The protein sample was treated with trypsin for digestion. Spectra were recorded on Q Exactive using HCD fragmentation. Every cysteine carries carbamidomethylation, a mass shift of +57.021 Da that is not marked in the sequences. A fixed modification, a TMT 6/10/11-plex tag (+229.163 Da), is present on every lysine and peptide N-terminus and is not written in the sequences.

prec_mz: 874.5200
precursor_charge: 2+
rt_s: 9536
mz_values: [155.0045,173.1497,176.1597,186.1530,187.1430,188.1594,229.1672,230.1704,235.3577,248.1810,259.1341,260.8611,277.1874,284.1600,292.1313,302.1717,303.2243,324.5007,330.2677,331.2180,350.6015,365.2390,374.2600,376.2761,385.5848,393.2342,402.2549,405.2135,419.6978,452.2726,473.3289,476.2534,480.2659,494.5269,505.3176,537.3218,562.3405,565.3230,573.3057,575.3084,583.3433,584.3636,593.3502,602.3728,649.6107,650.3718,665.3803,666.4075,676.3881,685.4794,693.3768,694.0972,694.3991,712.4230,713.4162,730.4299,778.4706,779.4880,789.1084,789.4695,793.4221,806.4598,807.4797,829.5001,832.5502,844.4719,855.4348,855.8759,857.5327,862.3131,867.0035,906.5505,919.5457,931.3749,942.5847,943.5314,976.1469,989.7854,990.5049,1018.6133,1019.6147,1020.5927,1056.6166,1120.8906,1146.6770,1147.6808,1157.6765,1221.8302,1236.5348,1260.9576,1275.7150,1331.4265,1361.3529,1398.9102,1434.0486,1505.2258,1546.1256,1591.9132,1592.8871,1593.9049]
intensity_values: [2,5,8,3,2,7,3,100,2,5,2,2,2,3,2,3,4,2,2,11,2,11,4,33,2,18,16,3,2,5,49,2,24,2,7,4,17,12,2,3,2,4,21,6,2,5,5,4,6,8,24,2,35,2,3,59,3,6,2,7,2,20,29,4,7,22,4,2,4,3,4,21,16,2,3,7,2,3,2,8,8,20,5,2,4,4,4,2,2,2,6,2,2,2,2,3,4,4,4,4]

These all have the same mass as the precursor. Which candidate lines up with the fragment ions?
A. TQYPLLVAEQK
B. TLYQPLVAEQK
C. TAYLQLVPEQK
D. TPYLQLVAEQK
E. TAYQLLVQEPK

E fits best. Matched b and y ions by option: 3 for A, 3 for B, 10 for C, 4 for D and 15 for E.

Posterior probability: 99%
Matched peaks: [(230.1704, "intact tag"), (303.2243, "a1"), (331.2180, "b1"), (374.2600, "a2"), (376.2761, "y1"), (402.2549, "b2"), (405.2135, "YQL internal"), (473.3289, "y2"), (476.2534, "AYQL internal"), (537.3218, "a3"), (565.3230, "b3"), (584.3636, "y3-H2O"), (602.3728, "y3"), (665.3803, "y9-NH3²⁺"), (693.3768, "b4"), (712.4230, "y4-H2O"), (730.4299, "y4"), (778.4706, "a5"), (806.4598, "b5"), (829.5001, "y5"), (919.5457, "b6"), (942.5847, "y6"), (1018.6133, "b7"), (1019.6147, "b7 M+1"), (1146.6770, "b8"), (1147.6808, "b8 M+1"), (1275.7150, "b9")]
Further peaks fit a co-eluting peptide: YSLTLVNPAGEK/2 at m/z 875.51, with b2 480.2659, y2 505.3176, y3 562.3405, b3 593.3502, b4 694.3991, b5 807.4797, y6 844.4719, b6 906.5505, y7 943.5314, b7 1020.5927, y8 1056.6166, y9 1157.6765